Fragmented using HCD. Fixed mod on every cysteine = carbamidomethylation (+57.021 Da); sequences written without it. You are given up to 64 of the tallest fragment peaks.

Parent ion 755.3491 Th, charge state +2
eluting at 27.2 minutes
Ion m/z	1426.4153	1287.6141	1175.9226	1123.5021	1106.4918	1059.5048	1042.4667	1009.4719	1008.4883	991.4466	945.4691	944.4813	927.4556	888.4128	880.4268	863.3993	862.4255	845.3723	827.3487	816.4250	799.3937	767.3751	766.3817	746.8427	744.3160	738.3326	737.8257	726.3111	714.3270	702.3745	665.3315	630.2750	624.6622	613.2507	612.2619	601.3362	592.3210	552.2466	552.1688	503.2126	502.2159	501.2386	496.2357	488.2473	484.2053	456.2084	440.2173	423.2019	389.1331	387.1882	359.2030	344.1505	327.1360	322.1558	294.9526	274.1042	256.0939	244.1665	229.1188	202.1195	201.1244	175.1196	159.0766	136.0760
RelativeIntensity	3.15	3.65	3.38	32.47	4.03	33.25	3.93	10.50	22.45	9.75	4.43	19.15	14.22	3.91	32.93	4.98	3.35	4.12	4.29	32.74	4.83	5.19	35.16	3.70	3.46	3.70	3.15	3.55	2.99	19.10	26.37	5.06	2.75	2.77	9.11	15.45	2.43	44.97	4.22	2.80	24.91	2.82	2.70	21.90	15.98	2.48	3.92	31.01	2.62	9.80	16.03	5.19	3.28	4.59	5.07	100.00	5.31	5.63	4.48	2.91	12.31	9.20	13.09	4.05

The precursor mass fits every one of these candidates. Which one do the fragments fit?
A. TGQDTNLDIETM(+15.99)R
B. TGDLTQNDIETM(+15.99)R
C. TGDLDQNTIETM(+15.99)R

Option C, TGDLDQNTIETM(+15.99)R. Matching the b and y ions to the spectrum gives 8 for A, 10 for B and 16 for C.

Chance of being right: 99%
Annotation:
ion	m/z
b2	159.0766
y1	175.1196
internal-DL-28	201.1244
internal-DL	229.1188
b3-18	256.0939
b3	274.1042
y2	322.1558
y3-64	359.2030
b4	387.1882
y3	423.2019
b5-18	484.2053
y4-64	488.2473
y8-17^2	496.2357
b5	502.2159
y4	552.2466
y5-64	601.3362
b6-18	612.2619
b6-17	613.2507
b6	630.2750
y5	665.3315
b7-18	726.3111
b7	744.3160
parent-17^2	746.8427
y6	766.3817
y7-64	816.4250
b8-18	827.3487
b8	845.3723
y7-17	863.3993
y7	880.4268
y8-64	944.4813
y8-17	991.4466
y8	1008.4883
y9-64	1059.5048
y9-17	1106.4918
y9	1123.5021
y11-64	1287.6141